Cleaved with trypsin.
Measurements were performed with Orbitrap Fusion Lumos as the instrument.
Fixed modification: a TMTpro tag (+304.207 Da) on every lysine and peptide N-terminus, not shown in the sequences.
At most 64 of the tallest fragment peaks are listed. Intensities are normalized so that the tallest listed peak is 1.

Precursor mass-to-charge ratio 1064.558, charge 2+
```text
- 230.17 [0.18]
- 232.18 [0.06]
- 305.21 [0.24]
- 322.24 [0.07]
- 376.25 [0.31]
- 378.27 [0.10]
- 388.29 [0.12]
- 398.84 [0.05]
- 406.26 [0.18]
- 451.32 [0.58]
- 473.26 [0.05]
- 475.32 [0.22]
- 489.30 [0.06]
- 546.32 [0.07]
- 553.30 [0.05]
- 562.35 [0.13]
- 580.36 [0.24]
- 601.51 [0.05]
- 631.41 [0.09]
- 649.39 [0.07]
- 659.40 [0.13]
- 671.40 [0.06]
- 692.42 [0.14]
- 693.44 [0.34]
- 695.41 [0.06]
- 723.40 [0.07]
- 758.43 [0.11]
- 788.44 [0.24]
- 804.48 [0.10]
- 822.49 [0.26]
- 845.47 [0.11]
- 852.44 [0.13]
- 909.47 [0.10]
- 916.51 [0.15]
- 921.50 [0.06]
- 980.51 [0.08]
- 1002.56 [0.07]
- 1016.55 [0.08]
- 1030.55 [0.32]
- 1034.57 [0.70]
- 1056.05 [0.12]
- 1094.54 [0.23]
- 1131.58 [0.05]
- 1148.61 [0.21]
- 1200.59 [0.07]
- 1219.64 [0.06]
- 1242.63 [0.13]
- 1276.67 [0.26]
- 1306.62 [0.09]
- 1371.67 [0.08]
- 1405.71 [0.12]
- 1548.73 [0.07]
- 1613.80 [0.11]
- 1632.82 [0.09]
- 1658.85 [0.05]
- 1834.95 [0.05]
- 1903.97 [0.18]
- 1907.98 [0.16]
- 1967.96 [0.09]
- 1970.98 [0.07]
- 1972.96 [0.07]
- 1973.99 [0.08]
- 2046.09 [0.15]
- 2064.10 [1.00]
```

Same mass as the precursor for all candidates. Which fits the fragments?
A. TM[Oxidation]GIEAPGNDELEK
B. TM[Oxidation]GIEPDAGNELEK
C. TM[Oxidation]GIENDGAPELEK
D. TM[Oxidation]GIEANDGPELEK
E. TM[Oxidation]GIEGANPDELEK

E, that is, TM[Oxidation]GIEGANPDELEK. b and y ions with a match: 12 for A, 12 for B, 12 for C, 12 for D and 17 for E.

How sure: 99%
Interpreted peaks: 1034.57 (y_6) | 451.32 (y_1) | 693.44 (y_3) | 1030.55 (b_8-CH4SO) | 1276.67 (y_9) | 822.49 (y_4) | 305.21 (cleaved tag) | 788.44 (b_5-CH4SO) | 580.36 (y_2) | 1094.54 (b_8) | 1148.61 (y_7) | 406.26 (b_1) | 916.51 (b_7-CH4SO) | 1242.63 (b_10-CH4SO) | 659.40 (b_4-CH4SO) | 562.35 (y_2-H2O) | 852.44 (b_5) | 1405.71 (y_10) | 1056.05 (precursor-NH3++) | 1613.80 (b_13-CH4SO) | 845.47 (b_6-CH4SO) | 378.27 (a_1) | 804.48 (y_4-H2O) | 909.47 (b_6) | 1306.62 (b_10) | 980.51 (b_7) | 1371.67 (b_11-CH4SO) | 1016.55 (y_6-H2O) | 723.40 (b_4) | 546.32 (b_3-CH4SO) | 1219.64 (y_8) | 489.30 (b_2-CH4SO) | 695.41 (a_4) | 1658.85 (y_13-CH4SO) | 553.30 (b_2) | 1131.58 (y_7-NH3)